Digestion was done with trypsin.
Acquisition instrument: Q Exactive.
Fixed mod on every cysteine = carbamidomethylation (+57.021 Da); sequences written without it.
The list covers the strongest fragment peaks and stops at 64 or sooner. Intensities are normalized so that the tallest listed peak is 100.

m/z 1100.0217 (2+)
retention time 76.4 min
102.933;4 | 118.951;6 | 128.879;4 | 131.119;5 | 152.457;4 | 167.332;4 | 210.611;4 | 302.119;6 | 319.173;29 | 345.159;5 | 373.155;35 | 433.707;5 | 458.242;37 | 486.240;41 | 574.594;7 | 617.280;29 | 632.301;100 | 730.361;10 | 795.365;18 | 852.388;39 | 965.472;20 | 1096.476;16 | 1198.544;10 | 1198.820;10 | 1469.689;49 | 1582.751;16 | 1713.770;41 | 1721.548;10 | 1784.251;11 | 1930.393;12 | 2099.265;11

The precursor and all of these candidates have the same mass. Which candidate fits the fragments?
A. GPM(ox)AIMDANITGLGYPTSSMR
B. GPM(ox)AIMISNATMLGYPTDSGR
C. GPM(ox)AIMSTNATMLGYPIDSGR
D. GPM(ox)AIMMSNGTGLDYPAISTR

Option: B; peptide: GPM(ox)AIMISNATMLGYPTDSGR.

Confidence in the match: 90%
Assignments:
- b3+, 302.119
- y3+, 319.173
- a4+, 345.159
- b4+, 373.155
- a5+, 458.242
- b5+, 486.240
- b6+, 617.280
- y6+, 632.301
- b7+, 730.361
- y7+, 795.365
- y8+, 852.388
- y9+, 965.472
- y15+, 1582.751